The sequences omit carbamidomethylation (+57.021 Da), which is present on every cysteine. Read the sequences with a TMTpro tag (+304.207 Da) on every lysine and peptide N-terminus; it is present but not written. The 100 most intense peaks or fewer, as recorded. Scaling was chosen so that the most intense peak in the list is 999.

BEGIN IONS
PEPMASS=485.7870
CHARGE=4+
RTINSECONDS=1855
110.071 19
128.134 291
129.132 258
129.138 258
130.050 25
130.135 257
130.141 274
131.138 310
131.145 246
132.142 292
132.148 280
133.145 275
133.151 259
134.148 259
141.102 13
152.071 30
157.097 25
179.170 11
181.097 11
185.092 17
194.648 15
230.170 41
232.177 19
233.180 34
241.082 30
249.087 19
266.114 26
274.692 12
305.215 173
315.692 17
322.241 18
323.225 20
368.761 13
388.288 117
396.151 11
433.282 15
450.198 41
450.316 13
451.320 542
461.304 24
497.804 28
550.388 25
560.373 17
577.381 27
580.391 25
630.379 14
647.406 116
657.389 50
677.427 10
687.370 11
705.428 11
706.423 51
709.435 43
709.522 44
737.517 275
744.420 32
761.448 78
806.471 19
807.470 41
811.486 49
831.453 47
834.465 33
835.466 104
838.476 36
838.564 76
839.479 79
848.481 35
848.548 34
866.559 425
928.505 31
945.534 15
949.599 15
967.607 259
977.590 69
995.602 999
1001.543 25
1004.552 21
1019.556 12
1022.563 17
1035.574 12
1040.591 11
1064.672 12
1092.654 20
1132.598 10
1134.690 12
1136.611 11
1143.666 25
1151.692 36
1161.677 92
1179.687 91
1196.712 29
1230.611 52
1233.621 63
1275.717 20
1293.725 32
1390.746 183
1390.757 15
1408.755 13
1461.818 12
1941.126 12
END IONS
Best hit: KEEPSNN[Ammonia-loss]VK
ID confidence: high
Could also be: -
PTMs: ammonia loss on N7; Molecular formula: C67[13C]21H145N15[15N]6O26; Explained intensity: 82%; Bond coverage: 8 of 8; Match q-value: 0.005; Source protein: Importin subunit beta-1 (Kpnb1, P52296); Order taken from the database: none
Annotation: 451.32: y1; 550.39: y2; 647.41: y3; 761.45: y4; 848.48: y5; 945.53: y6; 737.52: b1; 866.56: b2; 995.60: b3; 1092.65: b4; 1179.69: b5; 1293.73: b6; 1390.75: b7; 630.38: y3-NH3; 315.69: y3-NH3²⁺; 744.42: y4-NH3; 831.45: y5-NH3; 928.51: y6-NH3; 848.55: b2-H2O; 977.59: b3-H2O; 1161.68: b5-H2O; 1275.72: b6-H2O; 687.37: b7-NH3²⁺; 709.52: a1; 838.56: a2; 967.61: a3; 1151.69: a5; 157.10: int PS-CO; 185.09: int PS; 396.15: int PSNN[Ammonia-loss]; 305.22: cleaved tag; 128.13: tag reporter; 129.13: tag reporter; 129.14: tag reporter; 130.14: tag reporter; 130.14: tag reporter; 131.14: tag reporter; 131.15: tag reporter; 132.14: tag reporter; 132.15: tag reporter; 133.15: tag reporter; 133.15: tag reporter; 134.15: tag reporter

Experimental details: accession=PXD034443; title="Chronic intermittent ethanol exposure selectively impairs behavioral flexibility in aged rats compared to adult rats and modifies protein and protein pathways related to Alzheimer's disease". Sample source (organism): Rattus norvegicus. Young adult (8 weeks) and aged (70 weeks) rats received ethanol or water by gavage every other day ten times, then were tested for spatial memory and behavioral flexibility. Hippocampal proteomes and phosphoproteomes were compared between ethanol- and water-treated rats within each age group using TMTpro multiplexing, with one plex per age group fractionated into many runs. Experimental condition: material: hippocampus; time: aged (70 weeks old at start); tmt mix: ethanol gavage and water gavage rats; fraction: 4. Cleaved with trypsin. MS instrument: Q Exactive HF.